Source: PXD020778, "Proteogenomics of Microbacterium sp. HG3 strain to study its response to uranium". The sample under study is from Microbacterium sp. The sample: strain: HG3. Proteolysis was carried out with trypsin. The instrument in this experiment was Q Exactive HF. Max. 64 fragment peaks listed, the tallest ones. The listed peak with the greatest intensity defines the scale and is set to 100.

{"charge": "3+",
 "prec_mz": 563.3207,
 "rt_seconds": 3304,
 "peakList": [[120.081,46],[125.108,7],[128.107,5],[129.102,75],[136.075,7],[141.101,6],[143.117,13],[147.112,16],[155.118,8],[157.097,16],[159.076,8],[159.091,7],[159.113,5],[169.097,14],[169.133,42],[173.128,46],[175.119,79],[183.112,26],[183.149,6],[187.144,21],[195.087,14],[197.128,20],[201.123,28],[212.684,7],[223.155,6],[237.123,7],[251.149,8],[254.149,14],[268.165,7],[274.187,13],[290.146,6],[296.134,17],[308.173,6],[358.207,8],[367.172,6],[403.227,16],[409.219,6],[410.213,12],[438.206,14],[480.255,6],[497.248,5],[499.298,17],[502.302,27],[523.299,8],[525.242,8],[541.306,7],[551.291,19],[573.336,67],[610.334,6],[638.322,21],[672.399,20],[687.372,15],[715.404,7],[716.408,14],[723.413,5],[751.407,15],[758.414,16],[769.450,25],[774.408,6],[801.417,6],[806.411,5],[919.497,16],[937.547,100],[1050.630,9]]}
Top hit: LSAATGHLPAPVAVIDR - near certain
Formula: C75H126N22O22 | Explained intensity: 61% | Cleavages seen: 10 of 16 | Order not fixed by the main ion series: L1-S2, A3-H7, P9-A10
Assigned peaks:
internal-PA-CO	141.101
internal-SA	159.076
internal-PA	169.097
internal-PV-CO	169.133
a2	173.128
y1	175.119
b2-H2O	183.112
internal-GH	195.087
internal-PV	197.128
b2	201.123
internal-HL-CO	223.155
internal-HL	251.149
b3-H2O	254.149
internal-APV	268.165
y2	290.146
internal-TGH	296.134
internal-GHL	308.173
internal-ATGH	367.172
y3	403.227
internal-TGHL	409.219
y4	502.302
y5	573.336
a7	610.334
b7	638.322
y6	672.399
a8	723.413
b8	751.407
y7	769.450
b10	919.497
y9	937.547
y10	1050.630